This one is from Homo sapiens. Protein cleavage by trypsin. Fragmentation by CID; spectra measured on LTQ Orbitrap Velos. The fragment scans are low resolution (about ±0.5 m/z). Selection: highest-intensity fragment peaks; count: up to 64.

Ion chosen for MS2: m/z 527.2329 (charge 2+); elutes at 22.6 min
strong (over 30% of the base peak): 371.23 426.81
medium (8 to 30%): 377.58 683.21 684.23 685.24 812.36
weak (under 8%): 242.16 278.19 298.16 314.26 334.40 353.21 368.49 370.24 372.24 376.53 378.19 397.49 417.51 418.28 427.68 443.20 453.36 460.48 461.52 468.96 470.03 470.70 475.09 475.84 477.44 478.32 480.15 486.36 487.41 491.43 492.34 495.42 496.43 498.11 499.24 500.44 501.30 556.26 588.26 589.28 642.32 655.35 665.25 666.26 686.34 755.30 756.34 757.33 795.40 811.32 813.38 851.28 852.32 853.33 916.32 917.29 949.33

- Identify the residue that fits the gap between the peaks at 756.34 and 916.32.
  Here the gap is 159.98, a match for cysteine (C) with carbamidomethylation with its residue mass of 160.03.

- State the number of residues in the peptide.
  Number of residues: 8.

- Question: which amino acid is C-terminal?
  Arginine [R].

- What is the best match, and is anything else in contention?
  HC(cam)NGVDWR(+10) [0.99]

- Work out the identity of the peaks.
  298.16,b2
353.21,y2-H2O
371.23,y2
372.24,y2 13C
486.36,y3
487.41,y3 13C
642.32,y5
665.25,b6-H2O
666.26,b6-NH3
683.21,b6
684.23,b6 13C
756.34,y6
757.33,y6 13C
851.28,b7-H2O
852.32,b7-NH3
853.33,b7-NH3 13C
916.32,y7
917.29,y7 13C

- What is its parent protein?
  Eukaryotic translation initiation factor 3 subunit D (EIF3D, O15371), residues 403 to 410.

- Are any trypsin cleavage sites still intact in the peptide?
  None.

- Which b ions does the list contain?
  b2 and b6.

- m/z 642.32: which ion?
  At m/z 642.32: y5, corresponding to the last 5 residues (GVDWR), charge 1+.